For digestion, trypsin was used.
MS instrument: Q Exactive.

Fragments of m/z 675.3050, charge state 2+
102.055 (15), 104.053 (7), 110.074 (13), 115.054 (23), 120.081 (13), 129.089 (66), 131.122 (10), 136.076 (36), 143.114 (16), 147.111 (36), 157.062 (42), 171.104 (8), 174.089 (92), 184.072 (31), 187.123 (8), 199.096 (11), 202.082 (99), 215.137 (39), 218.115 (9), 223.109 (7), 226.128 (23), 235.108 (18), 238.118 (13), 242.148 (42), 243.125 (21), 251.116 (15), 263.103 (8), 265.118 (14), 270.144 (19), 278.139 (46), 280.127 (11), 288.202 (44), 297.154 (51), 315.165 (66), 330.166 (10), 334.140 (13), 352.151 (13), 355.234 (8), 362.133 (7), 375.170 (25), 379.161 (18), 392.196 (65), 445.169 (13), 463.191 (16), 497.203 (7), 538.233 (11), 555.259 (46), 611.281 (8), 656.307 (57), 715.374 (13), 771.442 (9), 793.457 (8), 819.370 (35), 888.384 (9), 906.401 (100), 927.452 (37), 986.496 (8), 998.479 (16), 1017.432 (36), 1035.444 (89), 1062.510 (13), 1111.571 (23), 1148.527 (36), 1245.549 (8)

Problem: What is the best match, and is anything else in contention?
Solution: {"NSLESYTYNMK": "99%"}

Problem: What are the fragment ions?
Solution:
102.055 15 Imm-E
104.053 7 Imm-M
110.074 13 ?
115.054 23 ?
120.081 13 ?
129.089 66 ?
131.122 10 ?
136.076 36 Imm-Y
143.114 16 ?
147.111 36 y1+
157.062 42 ?
171.104 8 ?
174.089 92 a2+
184.072 31 b2-H2O+
187.123 8 ?
199.096 11 ?
202.082 99 b2+
215.137 39 ?
218.115 9 ?
223.109 7 ?
226.128 23 ?
235.108 18 ?
238.118 13 ?
242.148 42 ?
243.125 21 ?
251.116 15 ?
263.103 8 ?
265.118 14 int. YT
270.144 19 ?
278.139 46 ?
280.127 11 ?
288.202 44 ?
297.154 51 b3-H2O+
315.165 66 b3+
330.166 10 int. SLE
334.140 13 int. SYT-H2O
352.151 13 int. SYT
355.234 8 ?
362.133 7 ?
375.170 25 y3-NH3+
379.161 18 int. TYN
392.196 65 y3+
445.169 13 ?
463.191 16 ?
497.203 7 ?
538.233 11 y4-NH3+
555.259 46 y4+
611.281 8 ?
656.307 57 y5+
715.374 13 ?
771.442 9 ?
793.457 8 ?
819.370 35 y6+
888.384 9 y7-H2O+
906.401 100 y7+
927.452 37 ?
986.496 8 ?
998.479 16 ?
1017.432 36 y8-H2O+
1035.444 89 y8+
1062.510 13 ?
1111.571 23 ?
1148.527 36 y9+
1245.549 8 ?

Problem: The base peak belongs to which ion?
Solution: The ion observed at m/z 906.401 is y7+. It represents the last 7 residues (SYTYNMK), charge 1+.

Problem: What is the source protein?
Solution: Heat shock 70 kDa protein (P08106), residues 543 to 553; it is shared, with other genes numbering 3.

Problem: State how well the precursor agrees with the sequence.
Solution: The theoretical m/z is 675.3057, which gives an error of -1.1 ppm.